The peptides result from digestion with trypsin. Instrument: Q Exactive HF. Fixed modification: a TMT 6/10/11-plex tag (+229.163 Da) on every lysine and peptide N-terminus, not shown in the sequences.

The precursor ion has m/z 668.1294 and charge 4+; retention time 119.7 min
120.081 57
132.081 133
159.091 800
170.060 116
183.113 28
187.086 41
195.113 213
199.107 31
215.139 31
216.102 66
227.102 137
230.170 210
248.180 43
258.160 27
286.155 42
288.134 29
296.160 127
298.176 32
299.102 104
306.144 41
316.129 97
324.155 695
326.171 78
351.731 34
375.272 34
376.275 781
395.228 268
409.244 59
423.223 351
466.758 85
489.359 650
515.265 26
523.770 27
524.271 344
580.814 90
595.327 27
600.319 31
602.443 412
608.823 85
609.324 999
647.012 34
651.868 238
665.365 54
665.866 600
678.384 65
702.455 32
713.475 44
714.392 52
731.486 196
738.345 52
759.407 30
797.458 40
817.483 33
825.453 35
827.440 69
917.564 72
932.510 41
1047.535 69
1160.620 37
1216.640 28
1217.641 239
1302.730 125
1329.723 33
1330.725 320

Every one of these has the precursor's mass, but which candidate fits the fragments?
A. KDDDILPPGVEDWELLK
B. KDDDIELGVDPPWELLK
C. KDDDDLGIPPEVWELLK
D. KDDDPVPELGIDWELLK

Choose C, KDDDDLGIPPEVWELLK.

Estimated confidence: 99%
Fragment annotation: 609.324 = b7^2 | 159.091 = imm W | 376.275 = y1 | 324.155 = int(PPE) | 489.359 = y2 | 665.866 = b8^2 | 602.443 = y3 | 423.223 = int(PPEV) | 524.271 = b5^2 | 1330.725 = b8 | 1217.641 = b7 | 195.113 = int(PP) | 230.170 = whole tag | 731.486 = y4 | 227.102 = int(PE) | 1302.730 = a8 | 316.129 = int(WE) | 580.814 = b6^2 | 466.758 = b4^2 | 326.171 = int(PEV) | 917.564 = y5 | 1047.535 = b5 | 827.440 = b11^2 | 409.244 = b3^2 | 738.345 = int(PPEVWE) | 714.392 = b9^2 | 713.475 = y4-18 | 286.155 = int(VW) | 306.144 = int(PPE-18) | 932.510 = b4 | 1160.620 = b6 | 351.731 = b2^2 | 817.483 = b3 | 702.455 = b2 | 600.319 = b7-18^2 | 199.107 = int(PE-28) | 288.134 = int(WE-28) | 258.160 = int(VW-28) | 515.265 = b5-18^2